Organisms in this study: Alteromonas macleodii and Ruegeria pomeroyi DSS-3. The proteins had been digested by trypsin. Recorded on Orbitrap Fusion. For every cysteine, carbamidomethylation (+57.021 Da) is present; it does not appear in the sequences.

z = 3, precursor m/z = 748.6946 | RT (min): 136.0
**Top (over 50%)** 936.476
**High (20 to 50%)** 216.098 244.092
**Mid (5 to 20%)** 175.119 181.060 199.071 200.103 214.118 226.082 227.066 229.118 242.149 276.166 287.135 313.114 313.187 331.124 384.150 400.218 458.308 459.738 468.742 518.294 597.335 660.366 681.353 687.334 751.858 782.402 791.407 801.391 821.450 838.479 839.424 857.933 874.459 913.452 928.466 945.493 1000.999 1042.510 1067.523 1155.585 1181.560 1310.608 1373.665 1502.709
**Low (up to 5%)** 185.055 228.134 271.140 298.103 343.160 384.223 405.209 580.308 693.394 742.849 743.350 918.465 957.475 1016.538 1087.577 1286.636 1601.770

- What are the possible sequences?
  NESAQLVESMLNHMSDALVR (very high)

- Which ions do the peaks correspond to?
  b2: 244.092
a2: 216.098
b2-H2O: 226.082
y4: 458.308
y9: 1042.510
y7: 791.407
int(SAQ): 287.135
y1: 175.119
y14(2+): 801.391
y13: 1502.709
y8: 928.466
y6: 660.366
b3-H2O: 313.114
y15(2+): 857.933
y13(2+): 751.858
y12: 1373.665
y12(2+): 687.334
y10: 1155.585
int(QL): 242.149
int(AQL): 313.187
int(AQ): 200.103
b4-H2O: 384.150
b3: 331.124
y16-NH3(2+): 913.452
y18(2+): 1000.999
b2-NH3: 227.066
int(VE): 229.118
int(SAQL): 400.218
y14: 1601.770
y17(2+): 957.475
y11: 1286.636
int(LN): 228.134
y13-NH3(2+): 743.350
y13-H2O(2+): 742.849

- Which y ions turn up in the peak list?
  y1, y4, y6, y7, y8, y9, y10, y11, y12, y13, y14, y15, y17 and y18.

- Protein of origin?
  Integration host factor subunit alpha (ihfA, Q5LQJ4, Ruegeria pomeroyi), residues 24 to 43.

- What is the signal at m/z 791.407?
  m/z 791.407 = y7; the last 7 residues (MSDALVR), charge 1+.